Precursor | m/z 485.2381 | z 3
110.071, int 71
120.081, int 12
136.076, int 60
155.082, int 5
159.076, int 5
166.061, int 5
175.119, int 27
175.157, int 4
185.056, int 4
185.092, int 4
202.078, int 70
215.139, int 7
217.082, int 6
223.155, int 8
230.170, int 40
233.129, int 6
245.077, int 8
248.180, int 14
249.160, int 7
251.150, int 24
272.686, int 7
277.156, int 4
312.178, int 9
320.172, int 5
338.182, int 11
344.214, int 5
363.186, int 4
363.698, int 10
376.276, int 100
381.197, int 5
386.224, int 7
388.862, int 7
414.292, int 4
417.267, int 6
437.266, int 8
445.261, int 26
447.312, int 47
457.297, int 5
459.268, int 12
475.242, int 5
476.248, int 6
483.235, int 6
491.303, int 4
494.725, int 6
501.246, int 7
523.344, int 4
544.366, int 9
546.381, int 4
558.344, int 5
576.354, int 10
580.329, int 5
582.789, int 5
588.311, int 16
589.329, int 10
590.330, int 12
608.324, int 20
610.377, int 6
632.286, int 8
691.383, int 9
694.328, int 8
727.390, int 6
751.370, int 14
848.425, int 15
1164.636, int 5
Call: LHSYMMDEAK[TMT6plex] (high, 99%)
Mods: a TMT 6/10/11-plex tag on K10; Theoretical neutral mass: 1452.6944 Da; Matched intensity: 49%; Bonds covered: 8 of 9; Source protein: Amidophosphoribosyltransferase (purF, A0A411DMR0); Protein positions: 269-278; Measured neutral mass: 1452.692 Da
Peak annotations: y1 at 376.276 | y2 at 447.312 | y3 at 576.354 | y4 at 691.383 | b2 at 251.150 | b3 at 338.182 | b4 at 501.246 | b5 at 632.286 | y3-H2O at 558.344 | b3-H2O at 320.172 | b4-H2O at 483.235 | a2 at 223.155 | internal DE-CO at 217.082 | internal DE at 245.077 | immonium H at 110.071 | immonium Y at 136.076 | cleaved tag at 230.170

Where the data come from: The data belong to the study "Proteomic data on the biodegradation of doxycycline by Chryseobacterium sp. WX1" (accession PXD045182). Sample origin: Chryseobacterium sp. P567. Sample details: strain: WX1; material: cells; time: 24 h; medium: doxycycline degradation medium. Digestion was done with trypsin. Tandem mass spectra were obtained on Orbitrap Exploris 480 by means of HCD fragmentation.